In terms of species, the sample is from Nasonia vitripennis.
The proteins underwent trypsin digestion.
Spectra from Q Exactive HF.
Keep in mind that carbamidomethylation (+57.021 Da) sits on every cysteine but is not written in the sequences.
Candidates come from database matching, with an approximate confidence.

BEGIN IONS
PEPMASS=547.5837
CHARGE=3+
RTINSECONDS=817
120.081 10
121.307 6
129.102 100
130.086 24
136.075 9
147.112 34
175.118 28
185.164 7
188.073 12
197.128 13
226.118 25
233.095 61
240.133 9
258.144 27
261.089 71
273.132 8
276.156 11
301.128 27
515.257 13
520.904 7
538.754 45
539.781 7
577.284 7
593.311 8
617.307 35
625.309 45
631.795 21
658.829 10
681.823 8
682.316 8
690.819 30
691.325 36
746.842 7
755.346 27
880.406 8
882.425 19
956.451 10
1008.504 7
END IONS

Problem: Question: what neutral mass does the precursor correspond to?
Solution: 1639.729 Da = 3 × (m/z − 1.00728).

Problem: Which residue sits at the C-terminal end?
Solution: Lysine, K.

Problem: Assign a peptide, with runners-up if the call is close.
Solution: MEM[+15.9949]PQKDEMTKEK
Match probability: 95%
Other possibilities: none

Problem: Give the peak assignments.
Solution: 129.102 y1-H2O, 130.086 y1-NH3, 147.112 y1, 226.118 internal-PQ, 233.095 a2, 258.144 y2-H2O, 261.089 b2, 276.156 y2, 617.307 y10++, 658.829 y11-CH4SO++, 681.823 y11-H2O++, 682.316 y11-NH3++, 690.819 y11++, 691.325 y11++ 13C, 746.842 y12-NH3++, 755.346 y12++, 880.406 y7, 1008.504 y8

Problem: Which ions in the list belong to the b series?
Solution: b2.

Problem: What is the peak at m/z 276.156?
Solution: The ion observed at m/z 276.156 is y2. It represents the last 2 residues (EK), charge 1+.